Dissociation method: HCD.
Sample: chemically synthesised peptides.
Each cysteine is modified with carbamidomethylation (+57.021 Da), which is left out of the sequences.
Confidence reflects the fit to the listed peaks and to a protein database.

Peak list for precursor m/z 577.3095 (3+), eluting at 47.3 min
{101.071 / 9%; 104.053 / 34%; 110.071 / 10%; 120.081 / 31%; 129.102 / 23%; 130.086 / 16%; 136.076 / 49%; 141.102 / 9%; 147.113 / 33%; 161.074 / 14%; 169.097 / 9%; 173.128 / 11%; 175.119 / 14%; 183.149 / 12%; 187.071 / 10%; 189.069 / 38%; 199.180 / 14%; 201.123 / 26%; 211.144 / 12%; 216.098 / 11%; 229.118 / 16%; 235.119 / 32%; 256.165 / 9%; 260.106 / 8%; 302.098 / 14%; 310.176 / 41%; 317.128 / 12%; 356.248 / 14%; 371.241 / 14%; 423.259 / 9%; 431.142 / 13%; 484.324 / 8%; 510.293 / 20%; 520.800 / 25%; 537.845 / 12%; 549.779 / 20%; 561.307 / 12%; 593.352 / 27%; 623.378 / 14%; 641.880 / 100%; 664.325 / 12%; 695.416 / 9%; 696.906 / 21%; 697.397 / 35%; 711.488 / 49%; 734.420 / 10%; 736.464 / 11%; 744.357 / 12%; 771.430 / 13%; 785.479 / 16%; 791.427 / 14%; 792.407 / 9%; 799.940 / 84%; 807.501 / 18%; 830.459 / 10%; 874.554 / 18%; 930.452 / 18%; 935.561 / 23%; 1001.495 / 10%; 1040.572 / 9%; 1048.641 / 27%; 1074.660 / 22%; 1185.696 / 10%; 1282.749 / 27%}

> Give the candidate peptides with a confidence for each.
MGMQPHLQALLSLYK
Match confidence: very strong, 99%

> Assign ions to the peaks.
y11^2+ = 641.880; y14^2+ = 799.940; imm. Y = 136.076; y2 = 310.176; b2 = 189.069; y12-NH3^2+ = 697.397; imm. M = 104.053; y1 = 147.113; int. PH = 235.119; y10^2+ = 593.352; y11 = 1282.749; y9 = 1048.641; int. LS = 201.123; y1-H2O = 129.102; y8 = 935.561; y12-H2O^2+ = 696.906; y4 = 510.293; y7 = 807.501; y1-NH3 = 130.086; a2 = 161.074; b3-H2O = 302.098; y14-NH3^2+ = 791.427; y5 = 623.378; b4-NH3 = 431.142; y13^2+ = 771.430; int. GMQ = 317.128; y6 = 736.464; int. LS-CO = 173.128; imm. H = 110.071; y10 = 1185.696; imm. Q = 101.071; y3 = 423.259; b14^2+ = 792.407; int. MQ = 260.106

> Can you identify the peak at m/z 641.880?
The m/z 641.880 peak is y11^2+, meaning the last 11 residues (PHLQALLSLYK), charge 2+.

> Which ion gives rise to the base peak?
Ion: y11^2+. m/z: 641.880. Corresponds to the last 11 residues (PHLQALLSLYK), charge 2+.

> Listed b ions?
b2 and b14.

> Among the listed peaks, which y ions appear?
y1, y2, y3, y4, y5, y6, y7, y8, y9, y10, y11, y13 and y14.